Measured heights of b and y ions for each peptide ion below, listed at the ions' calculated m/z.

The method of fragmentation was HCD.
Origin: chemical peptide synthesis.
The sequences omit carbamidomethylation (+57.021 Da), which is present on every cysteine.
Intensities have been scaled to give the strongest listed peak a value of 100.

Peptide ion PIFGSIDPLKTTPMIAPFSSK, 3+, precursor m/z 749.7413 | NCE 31
147.11,7 "y1"
211.14,83 "b2"
234.14,11 "y2"
321.18,22 "y3"
358.21,9 "b3"
415.23,7 "b4"
468.25,6 "y4"
489.26,18 "y9(2+)"
502.27,7 "b5"
565.30,100 "y5"
585.33,3 "b11(2+)"
636.34,43 "y6"
654.36,8 "y12(2+)"
730.38,37 "b7"
749.42,42 "y7"
749.90,12 "b14(2+)"
759.42,25 "y14(2+)"
816.94,9 "y15(2+)"
827.43,2 "b8"
873.48,4 "y16(2+)"
916.99,7 "y17(2+)"
940.51,9 "b9"
945.51,22 "y18(2+)"
977.51,84 "y9"
1019.04,55 "y19(2+)"
1075.58,9 "y20(2+)"
1078.56,16 "y10"
1179.61,28 "y11"
1270.70,4 "b12"
1307.70,8 "y12"
1517.84,8 "y14"
1632.87,3 "y15"

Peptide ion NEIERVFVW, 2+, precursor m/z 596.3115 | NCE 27
205.10,96 "y1"
244.09,41 "b2"
304.17,35 "y2"
321.66,2 "b5(2+)"
357.18,10 "b3"
371.20,6 "b6(2+)"
444.73,8 "b7(2+)"
451.23,2 "y3"
474.77,2 "y7(2+)"
486.22,1 "b4"
494.27,5 "b8(2+)"
642.32,8 "b5"
706.40,9 "y5"
741.39,24 "b6"
835.45,47 "y6"
888.46,69 "b7"
948.53,74 "y7"
987.53,100 "b8"
1077.57,3 "y8"

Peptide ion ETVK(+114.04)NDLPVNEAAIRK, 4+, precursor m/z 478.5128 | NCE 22
333.20,14 "y9(3+)"
401.23,1 "y7(2+)"
450.77,3 "y8(2+)"
457.73,1 "b7(2+)"
487.34,1 "y4"
499.29,100 "y9(2+)"
527.96,3 "y13(3+)"
555.84,5 "y10(2+)"
558.37,1 "y5"
560.98,2 "y14(3+)"
613.35,3 "y11(2+)"
670.37,2 "y12(2+)"
801.46,2 "y7"

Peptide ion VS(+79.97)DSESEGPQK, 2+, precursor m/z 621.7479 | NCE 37
147.11,15 "y1"
372.22,50 "y3"
429.25,100 "y4"
558.29,22 "y5"
645.32,65 "y6"
774.36,16 "y7"
861.39,37 "y8"
976.42,8 "y9"

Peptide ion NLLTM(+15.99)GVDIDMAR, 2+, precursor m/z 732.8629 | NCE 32
175.12,18 "y1"
228.13,100 "b2"
246.16,8 "y2"
341.22,47 "b3"
377.20,43 "y3"
442.27,7 "b4"
492.22,20 "y4"
512.23,4 "y9(2+)"
562.76,10 "y10(2+)"
589.30,3 "b5"
605.31,41 "y5"
619.30,3 "y11(2+)"
720.33,52 "y6"
819.40,15 "y7"
860.42,2 "b8"
876.42,87 "y8"
1023.46,27 "y9"
1124.51,53 "y10"
1219.57,5 "b11"
1237.59,17 "y11"

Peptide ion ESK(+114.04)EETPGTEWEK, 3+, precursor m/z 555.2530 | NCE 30
147.11,6 "y1"
217.08,1 "b2"
276.16,4 "y2"
423.70,100 "y7(2+)"
459.22,3 "b3"
462.23,7 "y3"
474.23,4 "y8(2+)"
537.24,2 "b9(2+)"
588.26,2 "b4"
591.28,5 "y4"
603.27,1 "y10(2+)"
692.33,11 "y5"
717.30,4 "b5"
724.34,3 "y11(2+)"
749.35,42 "y6"
818.35,5 "b6"
846.40,81 "y7"
947.45,4 "y8"

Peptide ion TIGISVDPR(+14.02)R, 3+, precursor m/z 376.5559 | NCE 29
175.12,11 "y1"
215.14,7 "b2"
221.65,100 "y3(2+)"
272.16,4 "b3"
372.21,9 "y6(2+)"
428.75,3 "y7(2+)"
442.29,13 "y3"
457.26,69 "y8(2+)"
513.81,4 "y9(2+)"
557.32,2 "y4"
743.42,3 "y6"

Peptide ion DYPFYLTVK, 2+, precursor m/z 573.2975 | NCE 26
147.11,1 "y1"
279.10,6 "b2"
347.23,2 "y3"
434.25,100 "y7(2+)"
460.31,2 "y4"
623.38,9 "y5"
770.44,9 "y6"
867.50,39 "y7"